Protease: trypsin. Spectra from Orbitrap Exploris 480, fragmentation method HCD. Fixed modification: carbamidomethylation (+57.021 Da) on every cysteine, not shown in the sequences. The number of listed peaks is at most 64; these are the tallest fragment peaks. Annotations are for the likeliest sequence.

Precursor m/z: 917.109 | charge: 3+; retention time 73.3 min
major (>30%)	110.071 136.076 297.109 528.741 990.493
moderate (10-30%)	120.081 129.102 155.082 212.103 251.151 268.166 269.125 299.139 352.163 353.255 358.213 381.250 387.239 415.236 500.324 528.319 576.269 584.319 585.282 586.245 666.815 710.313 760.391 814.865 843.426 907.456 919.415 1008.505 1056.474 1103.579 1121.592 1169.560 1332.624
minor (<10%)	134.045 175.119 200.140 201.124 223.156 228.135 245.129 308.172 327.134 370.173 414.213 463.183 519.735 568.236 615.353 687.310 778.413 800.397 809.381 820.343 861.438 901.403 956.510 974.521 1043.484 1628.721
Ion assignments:
y1 +D: 134.045
y2 +Y: 297.109
y5 +HIY: 710.313
y6 +V: 809.381
y8 +YA: 1043.484
y15: 1628.721
y15++: 814.865
b2 +FP: 245.129
b4 +GL: 415.236
b5 +I: 528.319
b6 +S: 615.353
b7 +Y: 778.413
b8 +E: 907.456
b9 +T: 1008.505
b10 +L: 1121.592
b9-H2O: 990.493
b10-H2O: 1103.579
a4: 387.239
a5: 500.324
internal PG: 155.082
internal IS: 201.124
internal PGG: 212.103
internal HI-CO: 223.156
internal HI: 251.151
internal PGL: 268.166
internal PGGG: 269.125
internal YY-CO: 299.139
internal AVH: 308.172
internal YY: 327.134
internal PGGGT: 370.173
internal PGLI: 381.250
internal HIY: 414.213
immonium H: 110.071
immonium F: 120.081
immonium Y: 136.076
Putative peptide: FPGLISYETLPGGGTTDYAVHIYYD (high, 99%)
Molecular formula: C129H181N27O40
Explained intensity: 63%
Bond coverage: 13 of 24
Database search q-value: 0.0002
Neutral mass: 2748.305 Da
Termini: one end was not made by the enzyme